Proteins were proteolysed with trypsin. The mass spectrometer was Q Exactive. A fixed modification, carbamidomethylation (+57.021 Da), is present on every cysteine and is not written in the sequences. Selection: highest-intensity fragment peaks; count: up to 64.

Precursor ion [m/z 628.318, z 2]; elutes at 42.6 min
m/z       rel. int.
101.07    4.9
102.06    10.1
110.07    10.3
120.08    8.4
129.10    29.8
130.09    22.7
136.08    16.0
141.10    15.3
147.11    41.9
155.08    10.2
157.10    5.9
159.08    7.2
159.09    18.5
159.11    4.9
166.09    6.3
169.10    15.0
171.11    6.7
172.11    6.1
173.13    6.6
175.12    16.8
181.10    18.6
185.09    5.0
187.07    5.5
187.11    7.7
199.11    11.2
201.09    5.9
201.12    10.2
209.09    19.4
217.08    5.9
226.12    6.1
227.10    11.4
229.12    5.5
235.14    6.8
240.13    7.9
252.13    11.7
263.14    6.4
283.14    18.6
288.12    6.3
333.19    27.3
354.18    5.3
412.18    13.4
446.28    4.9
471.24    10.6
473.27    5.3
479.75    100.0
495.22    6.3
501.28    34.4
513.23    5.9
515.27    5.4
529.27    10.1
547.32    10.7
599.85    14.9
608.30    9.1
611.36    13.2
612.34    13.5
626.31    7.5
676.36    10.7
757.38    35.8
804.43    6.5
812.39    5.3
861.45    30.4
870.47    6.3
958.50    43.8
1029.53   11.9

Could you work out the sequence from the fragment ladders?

The precursor at m/z 628.318, charge 2+, has a neutral mass of 1254.621 Da.

y series, reading in from the C-terminus, initial value water plus a proton (19.018):
y1 147.11: +128.09 = K
y2 333.19: +186.08 = W
y3 446.28: +113.09 = L/I
y4 547.32: +101.04 = T
y5 676.36: +129.04 = E
y6 804.43: +128.07 = Q
y7 861.45: +57.02 = G
y8 958.50: +97.05 = P
y9 1029.53: +71.03 = A
Remainder from the last y ion to MH+: 226.10 = possibly E + P

From these steps alone: (226.10 Da)APGQETLWK. Leu and Ile weigh the same, so both are written L.

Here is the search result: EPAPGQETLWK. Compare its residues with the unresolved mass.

Gap 226.10 -> EP (226.095)
Total: 1254.624 Da calculated, 1254.621 Da from the precursor.

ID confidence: 99%
Explained peaks: 147.11 y1 | 333.19 y2 | 446.28 y3 | 547.32 y4 | 676.36 y5 | 804.43 y6 | 861.45 y7 | 958.50 y8 | 479.75 y8++ | 1029.53 y9 | 515.27 y9++ | 227.10 b2 | 129.10 y1-H2O | 130.09 y1-NH3 | 471.24 y8-NH3++ | 209.09 b2-H2O | 102.06 a1 | 199.11 a2 | 141.10 internal-PA-CO | 155.08 internal-PG | 169.10 internal-PA | 226.12 internal-APG | 283.14 internal-PGQ | 354.18 internal-APGQ | 412.18 internal-PGQE | 513.23 internal-PGQET | 626.31 internal-PGQETL | 101.07 imm Q | 159.09 imm W